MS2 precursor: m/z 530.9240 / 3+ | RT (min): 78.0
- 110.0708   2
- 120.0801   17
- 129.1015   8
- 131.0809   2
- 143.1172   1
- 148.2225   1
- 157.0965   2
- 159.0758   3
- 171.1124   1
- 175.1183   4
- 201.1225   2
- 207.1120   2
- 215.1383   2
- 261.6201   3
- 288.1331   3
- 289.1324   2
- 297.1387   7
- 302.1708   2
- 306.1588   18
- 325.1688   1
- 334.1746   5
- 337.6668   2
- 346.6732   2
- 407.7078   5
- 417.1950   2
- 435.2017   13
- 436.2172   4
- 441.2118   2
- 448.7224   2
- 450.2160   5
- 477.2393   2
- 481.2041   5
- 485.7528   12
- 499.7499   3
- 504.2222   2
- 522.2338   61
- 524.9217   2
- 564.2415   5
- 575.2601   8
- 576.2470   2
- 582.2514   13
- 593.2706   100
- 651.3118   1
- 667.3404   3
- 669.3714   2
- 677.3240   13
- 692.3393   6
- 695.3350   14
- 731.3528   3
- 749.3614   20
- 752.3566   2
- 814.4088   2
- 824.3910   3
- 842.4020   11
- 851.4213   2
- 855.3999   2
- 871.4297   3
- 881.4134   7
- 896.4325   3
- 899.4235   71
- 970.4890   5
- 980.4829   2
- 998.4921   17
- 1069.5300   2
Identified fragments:
110.0708	immonium H
120.0801	immonium F
129.1015	int. GV-CO
131.0809	int. AS-CO
143.1172	int. VA-CO
157.0965	int. GV
159.0758	int. AS
171.1124	int. VA
175.1183	y1
215.1383	int. TL
261.6201	y4^2
288.1331	y5-H2O^2
289.1324	y2-NH3
297.1387	y5^2
306.1588	y2
337.6668	y6-H2O^2
346.6732	y6^2
417.1950	y3-H2O
435.2017	y3
441.2118	b8-H2O^2
448.7224	y8^2
450.2160	b8^2
481.2041	b4
499.7499	b9^2
504.2222	y4-H2O
522.2338	y4
524.9217	precursor-H2O^3
564.2415	b5-H2O
575.2601	y5-H2O
576.2470	y5-NH3
582.2514	b5
593.2706	y5
667.3404	a6
677.3240	b6-H2O
692.3393	y6
695.3350	b6
731.3528	y7-H2O
749.3614	y7
814.4088	a7
824.3910	b7-H2O
842.4020	b7
871.4297	a8
881.4134	b8-H2O
896.4325	y8
899.4235	b8
980.4829	b9-H2O
998.4921	b9
1069.5300	b10
Best match: DDLHTLFGVASEMR
Confidence in the match: 99%
Alternatives: none
PTMs: none
Precursor error: -0.4 ppm
Explained intensity: 91%
Cleavages seen: 10 of 13
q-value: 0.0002
Measured neutral mass: 1589.750 Da

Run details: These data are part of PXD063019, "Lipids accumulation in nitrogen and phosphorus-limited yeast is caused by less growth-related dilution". The study's record names Yarrowia lipolytica and Rhodotorula toruloides. Sample details: strain: IFO0880; material: cells; method: label-free data-dependent acquisition, Orbitrap Fusion Lumos. The digestion used trypsin. These are HCD spectra.